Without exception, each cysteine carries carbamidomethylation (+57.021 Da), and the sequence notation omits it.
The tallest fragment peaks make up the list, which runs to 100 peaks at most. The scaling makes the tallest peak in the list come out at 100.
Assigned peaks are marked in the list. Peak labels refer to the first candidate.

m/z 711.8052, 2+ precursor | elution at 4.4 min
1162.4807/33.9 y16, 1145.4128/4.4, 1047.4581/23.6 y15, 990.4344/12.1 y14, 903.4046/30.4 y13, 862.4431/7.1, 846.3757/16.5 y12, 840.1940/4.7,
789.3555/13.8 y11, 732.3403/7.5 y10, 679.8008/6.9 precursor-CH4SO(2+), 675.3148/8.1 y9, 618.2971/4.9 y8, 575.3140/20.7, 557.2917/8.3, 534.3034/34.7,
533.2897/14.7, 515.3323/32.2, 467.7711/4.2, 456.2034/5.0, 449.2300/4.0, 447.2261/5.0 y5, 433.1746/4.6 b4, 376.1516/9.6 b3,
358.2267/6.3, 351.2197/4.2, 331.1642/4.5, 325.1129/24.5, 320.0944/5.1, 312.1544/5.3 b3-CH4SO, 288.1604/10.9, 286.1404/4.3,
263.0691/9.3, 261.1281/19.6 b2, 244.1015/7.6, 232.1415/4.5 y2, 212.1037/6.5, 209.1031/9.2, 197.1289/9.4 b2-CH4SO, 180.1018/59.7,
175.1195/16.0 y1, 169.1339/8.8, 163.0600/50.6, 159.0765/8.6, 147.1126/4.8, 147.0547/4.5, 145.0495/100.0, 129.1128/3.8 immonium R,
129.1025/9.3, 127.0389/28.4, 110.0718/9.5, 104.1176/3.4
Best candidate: LM[+15.9949]DGSGGGGGGGGGGTGR
Conf.: confident, 99%
Modified residues: oxidation on M2; Backbone bonds with an ion: 12 of 17; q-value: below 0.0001; Organism: Chlamydomonas reinhardtii; Observed mass: 1421.596 Da; Stretches of unproven order: L1-M2, G14-T16

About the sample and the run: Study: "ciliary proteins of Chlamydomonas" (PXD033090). Derived from Chlamydomonas reinhardtii. The sample: strain: 21gr (CC-1690, mt+); genotype: wild type; material: cilia. Digestion: trypsin. The spectra come from Q Exactive HF, and fragmentation was by HCD.